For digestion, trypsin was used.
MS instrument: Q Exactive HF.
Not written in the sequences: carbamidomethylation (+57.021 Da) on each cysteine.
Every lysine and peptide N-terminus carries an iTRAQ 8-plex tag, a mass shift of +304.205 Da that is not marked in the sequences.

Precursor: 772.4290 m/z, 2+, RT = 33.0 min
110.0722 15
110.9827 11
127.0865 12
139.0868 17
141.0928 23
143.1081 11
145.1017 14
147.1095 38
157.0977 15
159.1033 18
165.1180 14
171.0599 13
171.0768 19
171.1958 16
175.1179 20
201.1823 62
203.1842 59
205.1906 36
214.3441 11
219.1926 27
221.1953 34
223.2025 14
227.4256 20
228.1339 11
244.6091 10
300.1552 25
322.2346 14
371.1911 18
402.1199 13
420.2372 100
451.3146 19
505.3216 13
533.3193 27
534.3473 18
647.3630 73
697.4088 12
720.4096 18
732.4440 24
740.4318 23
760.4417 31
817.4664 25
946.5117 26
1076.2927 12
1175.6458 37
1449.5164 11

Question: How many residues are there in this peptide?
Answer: The peptide has 8 residues.

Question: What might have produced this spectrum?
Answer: DLNLGEM[Oxidation]K (confident, 99%)

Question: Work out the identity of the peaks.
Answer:
internal LGE	300.1552
b1	420.2372
y1	451.3146
a2	505.3216
b2	533.3193
b3	647.3630
y4-CH4SO	720.4096
prec-CH4SO++	740.4318
b4	760.4417
b5	817.4664
b6	946.5117

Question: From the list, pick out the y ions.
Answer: y1.

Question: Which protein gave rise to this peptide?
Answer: Programmed cell death protein 4 (PDCD4, A0A452FMX5), residues 234 to 241.